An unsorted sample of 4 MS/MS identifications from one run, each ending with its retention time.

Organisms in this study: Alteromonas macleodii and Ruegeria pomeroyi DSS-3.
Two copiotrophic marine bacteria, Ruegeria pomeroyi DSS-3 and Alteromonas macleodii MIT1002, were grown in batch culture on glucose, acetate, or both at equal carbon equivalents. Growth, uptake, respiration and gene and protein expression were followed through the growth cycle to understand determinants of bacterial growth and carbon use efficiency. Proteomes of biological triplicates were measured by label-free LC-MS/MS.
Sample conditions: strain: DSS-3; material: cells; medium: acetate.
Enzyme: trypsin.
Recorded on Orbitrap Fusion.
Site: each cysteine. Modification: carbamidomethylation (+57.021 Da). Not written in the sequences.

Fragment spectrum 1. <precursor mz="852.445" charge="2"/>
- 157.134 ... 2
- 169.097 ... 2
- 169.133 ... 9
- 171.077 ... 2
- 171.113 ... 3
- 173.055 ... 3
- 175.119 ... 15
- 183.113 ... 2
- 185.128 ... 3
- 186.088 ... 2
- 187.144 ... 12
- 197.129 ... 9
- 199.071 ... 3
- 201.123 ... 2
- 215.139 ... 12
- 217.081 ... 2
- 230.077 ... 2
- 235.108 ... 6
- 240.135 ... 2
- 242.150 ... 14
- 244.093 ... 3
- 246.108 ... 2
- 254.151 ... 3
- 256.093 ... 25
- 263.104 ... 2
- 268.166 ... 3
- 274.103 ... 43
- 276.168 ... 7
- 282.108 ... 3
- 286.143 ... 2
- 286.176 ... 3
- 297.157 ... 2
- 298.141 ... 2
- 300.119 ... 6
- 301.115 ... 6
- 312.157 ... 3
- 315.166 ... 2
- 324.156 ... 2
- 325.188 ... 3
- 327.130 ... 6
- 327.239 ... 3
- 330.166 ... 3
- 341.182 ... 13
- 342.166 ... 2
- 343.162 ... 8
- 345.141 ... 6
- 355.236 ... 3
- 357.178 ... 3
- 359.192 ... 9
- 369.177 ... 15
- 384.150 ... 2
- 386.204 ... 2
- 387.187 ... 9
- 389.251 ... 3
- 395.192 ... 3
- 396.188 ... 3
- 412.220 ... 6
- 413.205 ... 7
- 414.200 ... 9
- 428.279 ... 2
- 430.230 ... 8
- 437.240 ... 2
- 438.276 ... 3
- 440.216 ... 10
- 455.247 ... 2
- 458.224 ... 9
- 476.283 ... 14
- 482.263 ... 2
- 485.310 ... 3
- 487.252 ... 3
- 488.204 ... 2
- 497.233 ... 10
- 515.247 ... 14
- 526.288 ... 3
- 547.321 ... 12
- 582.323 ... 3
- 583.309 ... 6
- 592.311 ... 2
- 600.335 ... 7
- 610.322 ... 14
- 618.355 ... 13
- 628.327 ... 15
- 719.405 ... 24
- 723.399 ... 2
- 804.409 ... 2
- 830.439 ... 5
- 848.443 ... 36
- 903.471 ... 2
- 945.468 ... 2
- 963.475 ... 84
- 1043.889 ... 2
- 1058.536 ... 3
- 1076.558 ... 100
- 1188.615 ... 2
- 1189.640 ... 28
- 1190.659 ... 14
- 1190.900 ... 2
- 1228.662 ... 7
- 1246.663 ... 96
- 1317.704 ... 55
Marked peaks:
m/z 175.119: y1
m/z 276.168: y2
m/z 389.251: y3
m/z 476.283: y4
m/z 547.321: y5
m/z 618.355: y6
m/z 719.405: y7
m/z 848.443: y8
m/z 963.475: y9
m/z 1076.558: y10
m/z 1189.640: y11
m/z 1246.663: y12
m/z 1317.704: y13
m/z 173.055: b2
m/z 274.103: b3
m/z 387.187: b4
m/z 458.224: b5
m/z 515.247: b6
m/z 628.327: b7
m/z 830.439: y8-H2O
m/z 945.468: y9-H2O
m/z 1228.662: y12-H2O
m/z 256.093: b3-H2O
m/z 369.177: b4-H2O
m/z 440.216: b5-H2O
m/z 497.233: b6-H2O
m/z 610.322: b7-H2O
m/z 723.399: b8-H2O
m/z 246.108: a3
m/z 359.192: a4
m/z 430.230: a5
m/z 487.252: a6
m/z 600.335: a7
m/z 157.134: int. LA-CO
m/z 171.113: int. GL
m/z 183.113: int. SL-H2O
m/z 185.128: int. LA
m/z 187.144: int. TL-CO
m/z 197.129: int. TL-H2O
m/z 199.071: int. DT-H2O
m/z 201.123: int. SL
m/z 215.139: int. TL
m/z 217.081: int. DT
m/z 242.150: int. LAG
m/z 268.166: int. TLA-H2O
m/z 286.176: int. TLA
m/z 312.157: int. DTL-H2O
m/z 330.166: int. DTL
m/z 355.236: int. LAGL
Likeliest peptide: GDTLAGLIDETAASLTR
Estimated confidence: 99%
Retention time: 139.7 min

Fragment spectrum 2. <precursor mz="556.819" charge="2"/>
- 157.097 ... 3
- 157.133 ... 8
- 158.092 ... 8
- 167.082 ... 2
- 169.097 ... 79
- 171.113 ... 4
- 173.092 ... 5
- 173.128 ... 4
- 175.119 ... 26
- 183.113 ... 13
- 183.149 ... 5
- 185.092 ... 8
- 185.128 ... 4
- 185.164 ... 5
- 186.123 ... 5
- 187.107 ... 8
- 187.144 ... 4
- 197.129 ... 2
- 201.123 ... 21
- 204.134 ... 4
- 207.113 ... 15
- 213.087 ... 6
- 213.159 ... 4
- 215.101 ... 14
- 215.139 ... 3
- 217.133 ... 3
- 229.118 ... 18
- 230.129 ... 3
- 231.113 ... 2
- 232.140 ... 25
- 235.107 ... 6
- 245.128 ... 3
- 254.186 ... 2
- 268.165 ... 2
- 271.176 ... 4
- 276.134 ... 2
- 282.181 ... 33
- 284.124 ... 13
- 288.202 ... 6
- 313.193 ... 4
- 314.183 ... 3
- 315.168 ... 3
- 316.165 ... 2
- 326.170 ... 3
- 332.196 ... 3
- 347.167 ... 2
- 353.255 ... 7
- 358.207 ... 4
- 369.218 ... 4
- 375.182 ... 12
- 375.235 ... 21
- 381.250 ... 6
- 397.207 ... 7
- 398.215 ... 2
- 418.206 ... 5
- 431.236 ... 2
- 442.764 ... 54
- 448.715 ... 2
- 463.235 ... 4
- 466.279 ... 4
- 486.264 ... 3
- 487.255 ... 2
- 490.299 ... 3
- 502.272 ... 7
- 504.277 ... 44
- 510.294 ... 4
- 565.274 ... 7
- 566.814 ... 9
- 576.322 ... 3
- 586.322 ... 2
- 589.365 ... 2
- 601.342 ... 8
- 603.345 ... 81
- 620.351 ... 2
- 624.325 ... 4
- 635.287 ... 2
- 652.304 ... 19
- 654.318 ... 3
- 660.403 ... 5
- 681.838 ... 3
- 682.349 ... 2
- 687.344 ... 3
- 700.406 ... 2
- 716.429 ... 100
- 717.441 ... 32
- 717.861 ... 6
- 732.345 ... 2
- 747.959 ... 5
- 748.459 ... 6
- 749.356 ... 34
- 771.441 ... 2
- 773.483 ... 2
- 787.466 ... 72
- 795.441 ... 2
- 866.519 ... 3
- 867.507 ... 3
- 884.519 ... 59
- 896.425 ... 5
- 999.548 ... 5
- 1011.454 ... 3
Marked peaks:
m/z 175.119: y1
m/z 288.202: y2
m/z 375.235: y3
m/z 504.277: y4
m/z 603.345: y5
m/z 716.429: y6
m/z 787.466: y7
m/z 884.519: y8
m/z 442.764: y8++
m/z 999.548: y9
m/z 229.118: b2
m/z 326.170: b3
m/z 397.207: b4
m/z 510.294: b5
m/z 158.092: y1-NH3
m/z 271.176: y2-NH3
m/z 358.207: y3-NH3
m/z 486.264: y4-H2O
m/z 487.255: y4-NH3
m/z 586.322: y5-NH3
m/z 201.123: a2
m/z 157.133: int. AL-CO
m/z 169.097: int. PA
m/z 185.092: int. DP-CO
m/z 185.128: int. AL
m/z 185.164: int. LV-CO
m/z 213.087: int. DP
m/z 213.159: int. LV
m/z 282.181: int. PAL
m/z 284.124: int. DPA
m/z 381.250: int. PALV
Likeliest peptide: LDPALVESLR
Estimated confidence: 99%
Looks chimeric with: VDFPSFADGR (2+), giving b2 215.101, y2 232.140, y3 347.167, y4 418.206, y5 565.274, y6 652.304, y7 749.356, y8 896.425, y9 1011.454
Retention time: 88.3 min

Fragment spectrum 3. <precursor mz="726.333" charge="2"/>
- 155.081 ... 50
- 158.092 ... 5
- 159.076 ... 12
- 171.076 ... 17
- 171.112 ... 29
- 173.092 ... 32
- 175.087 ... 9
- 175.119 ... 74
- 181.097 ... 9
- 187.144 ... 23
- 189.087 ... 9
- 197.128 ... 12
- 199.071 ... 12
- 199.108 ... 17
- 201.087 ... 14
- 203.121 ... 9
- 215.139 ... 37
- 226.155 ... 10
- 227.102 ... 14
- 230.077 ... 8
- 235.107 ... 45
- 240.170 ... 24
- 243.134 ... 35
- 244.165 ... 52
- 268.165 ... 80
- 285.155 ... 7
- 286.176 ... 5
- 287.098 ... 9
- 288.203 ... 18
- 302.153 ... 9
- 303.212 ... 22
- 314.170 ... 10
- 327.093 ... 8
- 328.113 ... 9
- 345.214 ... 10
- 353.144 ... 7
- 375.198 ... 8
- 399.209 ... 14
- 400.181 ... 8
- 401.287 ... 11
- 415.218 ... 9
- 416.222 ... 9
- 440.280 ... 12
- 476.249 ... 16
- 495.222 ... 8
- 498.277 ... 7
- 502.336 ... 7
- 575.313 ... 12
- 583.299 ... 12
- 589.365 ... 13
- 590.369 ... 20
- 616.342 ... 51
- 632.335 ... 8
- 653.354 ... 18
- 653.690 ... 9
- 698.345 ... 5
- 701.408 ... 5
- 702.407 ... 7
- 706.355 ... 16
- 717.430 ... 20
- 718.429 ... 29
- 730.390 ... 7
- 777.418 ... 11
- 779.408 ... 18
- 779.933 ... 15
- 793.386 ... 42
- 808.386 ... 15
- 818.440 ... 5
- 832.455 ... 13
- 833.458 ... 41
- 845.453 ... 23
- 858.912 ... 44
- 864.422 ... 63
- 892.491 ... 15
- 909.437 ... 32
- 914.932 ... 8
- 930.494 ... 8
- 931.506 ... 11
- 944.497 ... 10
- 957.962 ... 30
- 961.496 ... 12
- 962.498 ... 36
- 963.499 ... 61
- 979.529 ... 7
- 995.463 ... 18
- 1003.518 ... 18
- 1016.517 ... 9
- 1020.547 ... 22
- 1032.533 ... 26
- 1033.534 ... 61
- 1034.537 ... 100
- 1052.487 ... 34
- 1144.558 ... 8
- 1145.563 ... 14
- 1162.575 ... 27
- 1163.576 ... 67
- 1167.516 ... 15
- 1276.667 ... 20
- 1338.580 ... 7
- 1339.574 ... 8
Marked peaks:
m/z 175.119: y1
m/z 375.198: y3
m/z 476.249: y4
m/z 575.313: y5
m/z 706.355: y6
m/z 793.386: y7
m/z 864.422: y8
m/z 995.463: y9
m/z 1052.487: y10
m/z 1167.516: y11
m/z 1338.580: y13
m/z 171.112: b2
m/z 285.155: b3
m/z 400.181: b4
m/z 158.092: y1-NH3
m/z 1339.574: y13 iso1
Likeliest peptide: LGNDGMASMVTAER
Estimated confidence: 99%
Retention time: 73.6 min

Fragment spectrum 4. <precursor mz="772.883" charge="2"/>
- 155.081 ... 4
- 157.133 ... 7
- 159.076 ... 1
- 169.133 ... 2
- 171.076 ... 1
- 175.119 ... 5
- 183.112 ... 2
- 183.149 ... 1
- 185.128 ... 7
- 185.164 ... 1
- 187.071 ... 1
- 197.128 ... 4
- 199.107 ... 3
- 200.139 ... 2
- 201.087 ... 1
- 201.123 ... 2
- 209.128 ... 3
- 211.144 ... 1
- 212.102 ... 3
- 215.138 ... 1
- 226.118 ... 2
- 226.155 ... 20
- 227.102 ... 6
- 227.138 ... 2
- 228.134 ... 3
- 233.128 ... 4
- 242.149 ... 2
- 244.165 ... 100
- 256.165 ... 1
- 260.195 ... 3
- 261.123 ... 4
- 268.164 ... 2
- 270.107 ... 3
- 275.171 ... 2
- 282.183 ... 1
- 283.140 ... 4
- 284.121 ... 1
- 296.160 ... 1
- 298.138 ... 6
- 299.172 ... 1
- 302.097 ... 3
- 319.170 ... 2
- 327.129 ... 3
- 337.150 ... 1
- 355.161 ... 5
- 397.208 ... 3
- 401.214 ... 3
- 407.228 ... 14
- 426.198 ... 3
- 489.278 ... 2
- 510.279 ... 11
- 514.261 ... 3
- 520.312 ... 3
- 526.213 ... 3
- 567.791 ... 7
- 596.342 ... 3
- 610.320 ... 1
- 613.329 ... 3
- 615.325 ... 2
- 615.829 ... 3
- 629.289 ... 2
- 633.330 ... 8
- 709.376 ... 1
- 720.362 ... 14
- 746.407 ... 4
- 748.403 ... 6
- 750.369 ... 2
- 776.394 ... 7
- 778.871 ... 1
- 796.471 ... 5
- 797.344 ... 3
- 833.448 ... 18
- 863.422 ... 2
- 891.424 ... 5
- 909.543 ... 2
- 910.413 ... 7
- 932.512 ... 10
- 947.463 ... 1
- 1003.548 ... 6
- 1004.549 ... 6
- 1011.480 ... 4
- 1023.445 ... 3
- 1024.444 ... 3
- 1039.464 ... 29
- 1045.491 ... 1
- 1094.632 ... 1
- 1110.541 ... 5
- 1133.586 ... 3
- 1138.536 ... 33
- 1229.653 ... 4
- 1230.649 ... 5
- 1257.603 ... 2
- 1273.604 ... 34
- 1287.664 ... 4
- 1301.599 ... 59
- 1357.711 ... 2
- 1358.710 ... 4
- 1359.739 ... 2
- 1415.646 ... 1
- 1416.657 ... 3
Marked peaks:
m/z 244.165: y2
m/z 407.228: y3
m/z 750.369: y6
m/z 510.279: y8++
m/z 567.791: y9++
m/z 296.160: b3
m/z 526.213: b5
m/z 1039.464: b9
m/z 1138.536: b10
m/z 1301.599: b11
m/z 226.155: y2-H2O
m/z 227.138: y2-NH3
m/z 197.128: a2
m/z 268.164: a3
m/z 1110.541: a10
m/z 1273.604: a11
m/z 159.076: int. AD-CO
m/z 187.071: int. AD
m/z 233.128: int. YP-CO
m/z 261.123: int. YP
m/z 302.097: int. ADD
m/z 514.261: int. LRDE
Likeliest peptide: [Gln->pyro-Glu]-QLADDLRDEVYPK
Estimated confidence: 99%
Looks chimeric with: ALAGPEAVLSGSGLSGR (2+), giving y1 175.119, b2 185.128, b3 256.165, y3 319.170, y5 489.278, b7 610.320, y7 633.330, y8 720.362, y9 833.448, y10 932.512, y11 1003.548, y13 1229.653, y15 1357.711
Retention time: 94.1 min